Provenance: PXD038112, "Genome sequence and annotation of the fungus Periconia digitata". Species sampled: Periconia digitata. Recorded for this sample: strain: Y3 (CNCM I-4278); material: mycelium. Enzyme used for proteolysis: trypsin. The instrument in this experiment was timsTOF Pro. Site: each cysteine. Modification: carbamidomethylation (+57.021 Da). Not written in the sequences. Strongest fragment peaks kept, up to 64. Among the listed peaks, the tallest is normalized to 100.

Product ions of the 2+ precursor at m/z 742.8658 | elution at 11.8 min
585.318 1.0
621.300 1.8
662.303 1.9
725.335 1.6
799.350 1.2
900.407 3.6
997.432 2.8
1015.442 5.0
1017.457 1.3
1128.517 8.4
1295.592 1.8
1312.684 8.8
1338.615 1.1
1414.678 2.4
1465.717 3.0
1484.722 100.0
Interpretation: ATALLDTHNADNTK
Assignment confidence: probable
Calculated monoisotopic mass: 1483.7267 Da | Bond coverage: 6 of 13 | Source protein: Signal recognition particle subunit SRP72 (PDIGIT_LOCUS10462, A0A9W4UJY0) | Specificity: one end was not made by the enzyme | Residues the ladder does not order: A1-A3, T7-H8, N9-T13
Ion assignments:
m/z 585.318: b6
m/z 621.300: y11^2
m/z 662.303: y6
m/z 900.407: y8
m/z 997.432: y9-H2O
m/z 1015.442: y9
m/z 1128.517: y10
m/z 1338.615: b13
m/z 1484.722: prec